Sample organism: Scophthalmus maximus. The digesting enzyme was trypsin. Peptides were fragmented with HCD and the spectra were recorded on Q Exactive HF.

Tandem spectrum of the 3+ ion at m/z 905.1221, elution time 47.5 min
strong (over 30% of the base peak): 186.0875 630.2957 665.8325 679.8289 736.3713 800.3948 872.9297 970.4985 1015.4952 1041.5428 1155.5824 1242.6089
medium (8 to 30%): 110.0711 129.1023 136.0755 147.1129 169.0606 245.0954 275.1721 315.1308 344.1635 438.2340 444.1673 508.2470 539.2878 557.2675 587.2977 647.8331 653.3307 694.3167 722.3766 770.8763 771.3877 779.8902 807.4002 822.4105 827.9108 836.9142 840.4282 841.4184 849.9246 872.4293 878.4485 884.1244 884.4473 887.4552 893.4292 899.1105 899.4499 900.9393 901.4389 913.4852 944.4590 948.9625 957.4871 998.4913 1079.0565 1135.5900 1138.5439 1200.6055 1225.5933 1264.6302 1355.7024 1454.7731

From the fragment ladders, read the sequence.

The neutral mass is 2712.344 Da for the 3+ precursor at m/z 905.1221.

y ions, from the C-terminus, starting at water plus a proton (19.018):
y1 147.1129: +128.0951 = K
y2 275.1721: +128.0592 = Q
y3 438.2340: +163.0619 = Y
y4 539.2878: +101.0538 = T
y5 653.3307: +114.0429 = N
y6 800.3948: +147.0641 = F
y7 913.4852: +113.0904 = L/I
y8 970.4985: +57.0133 = G
y9 1041.5428: +71.0443 = A
y10 1155.5824: +114.0396 = N
y11 1242.6089: +87.0265 = S
y12 1355.7024: +113.0935 = L/I
y13 1454.7731: +99.0707 = V
From the last y ion to the intact peptide (MH+): 1258.58 = residues left unassigned

Reading from the N-terminal end, the b series starts at a proton (1.007):
b2 186.0875: +185.0802 = a gap, perhaps A + N, or G + Q
b3 315.1308: +129.0433 = E
b4 444.1673: +129.0365 = E
b6 694.3167: +250.1494 = a gap, perhaps H + L/I
b7 807.4002: +113.0835 = L/I
b8 944.4590: +137.0588 = H
b9 1015.4952: +71.0362 = A

Given the precursor mass, the b ion at 1015.4952 and the y ion at 1454.7731 break bonds that are 244.09 apart: a gap, perhaps M(+15.99) + P

The steps fix [gap 185.0802]EE[gap 250.1494]LHA[gap 244.09]VLSNAGLFNTYQK, where a mass stands for residues that they leave open. Mass does not tell L from I, so L stands for either.

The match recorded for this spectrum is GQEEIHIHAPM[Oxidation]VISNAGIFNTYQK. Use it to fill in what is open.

- GQ: calculated 185.080, observed 185.0802
- IH: calculated 250.143, observed 250.1494
- PM[Oxidation]: calculated 244.088, observed 244.09
Calculated mass 2712.333 Da; observed 2712.344 Da.

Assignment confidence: 99%
Peak assignments: 147.1129 is y1 | 275.1721 is y2 | 438.2340 is y3 | 539.2878 is y4 | 653.3307 is y5 | 800.3948 is y6 | 913.4852 is y7 | 970.4985 is y8 | 1041.5428 is y9 | 1155.5824 is y10 | 1242.6089 is y11 | 1355.7024 is y12 | 1454.7731 is y13 | 849.9246 is y15^2 | 1079.0565 is y19^2 | 1135.5900 is y20^2 | 1264.6302 is y22^2 | 186.0875 is b2 | 315.1308 is b3 | 444.1673 is b4 | 694.3167 is b6 | 807.4002 is b7 | 944.4590 is b8 | 1015.4952 is b9 | 508.2470 is b9^2 | 630.2957 is b11^2 | 679.8289 is b12^2 | 736.3713 is b13^2 | 779.8902 is b14^2 | 836.9142 is b15^2 | 872.4293 is b16^2 | 900.9393 is b17^2 | 957.4871 is b18^2 | 129.1023 is y1-H2O | 1225.5933 is y11-NH3 | 841.4184 is y15-NH3^2 | 169.0606 is b2-NH3 | 770.8763 is b14-H2O^2 | 827.9108 is b15-H2O^2 | 948.9625 is b18-NH3^2 | 899.1105 is parent-H2O^3 | 899.4499 is parent-NH3^3 | 245.0954 is int. PM[Oxidation] | 344.1635 is int. PM[Oxidation]V | 110.0711 is H immonium | 136.0755 is Y immonium | 872.9297 is b16^2 isotope | 901.4389 is b17^2 isotope